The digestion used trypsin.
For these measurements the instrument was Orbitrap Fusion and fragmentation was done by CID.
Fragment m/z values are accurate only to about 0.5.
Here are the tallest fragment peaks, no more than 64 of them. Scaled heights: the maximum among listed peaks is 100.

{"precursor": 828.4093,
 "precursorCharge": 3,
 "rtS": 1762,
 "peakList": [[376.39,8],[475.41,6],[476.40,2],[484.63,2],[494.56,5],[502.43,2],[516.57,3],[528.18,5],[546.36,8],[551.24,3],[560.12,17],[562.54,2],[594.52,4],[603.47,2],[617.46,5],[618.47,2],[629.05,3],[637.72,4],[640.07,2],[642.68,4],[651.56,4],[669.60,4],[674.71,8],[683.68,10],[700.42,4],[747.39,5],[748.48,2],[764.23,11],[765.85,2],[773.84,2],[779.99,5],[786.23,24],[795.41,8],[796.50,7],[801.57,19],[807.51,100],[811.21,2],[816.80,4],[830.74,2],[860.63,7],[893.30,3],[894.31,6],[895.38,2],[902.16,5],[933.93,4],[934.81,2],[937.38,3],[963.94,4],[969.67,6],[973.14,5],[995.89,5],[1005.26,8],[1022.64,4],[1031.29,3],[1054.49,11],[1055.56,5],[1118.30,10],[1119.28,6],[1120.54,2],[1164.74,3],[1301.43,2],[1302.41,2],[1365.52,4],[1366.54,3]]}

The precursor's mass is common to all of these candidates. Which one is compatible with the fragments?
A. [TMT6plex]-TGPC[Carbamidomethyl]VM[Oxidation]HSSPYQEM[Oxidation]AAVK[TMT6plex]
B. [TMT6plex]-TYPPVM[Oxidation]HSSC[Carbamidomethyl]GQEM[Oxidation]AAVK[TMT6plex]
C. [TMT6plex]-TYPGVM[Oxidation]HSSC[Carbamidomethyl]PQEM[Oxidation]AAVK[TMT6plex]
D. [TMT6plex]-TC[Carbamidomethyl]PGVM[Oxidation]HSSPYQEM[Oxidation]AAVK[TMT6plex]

C. The matched b and y ions number 13 for A, 15 for B, 24 for C and 13 for D.

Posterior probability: 0.99
Annotation: 560.12 [b8++ or y8++], 1054.49 [b17++], 764.23 [y5], 683.68 [y10++ or b10++], 1118.30 [b8 or y8], 795.41 [y12++], 376.39 [y1], 546.36 [y3], 969.67 [b15++], 475.41 [y2], 894.31 [b6], 617.46 [y4], 933.93 [b14++], 640.07 [y9++], 895.38 [b6 iso1], 603.47 [b9++], 476.40 [y2 iso1], 618.47 [y4 iso1]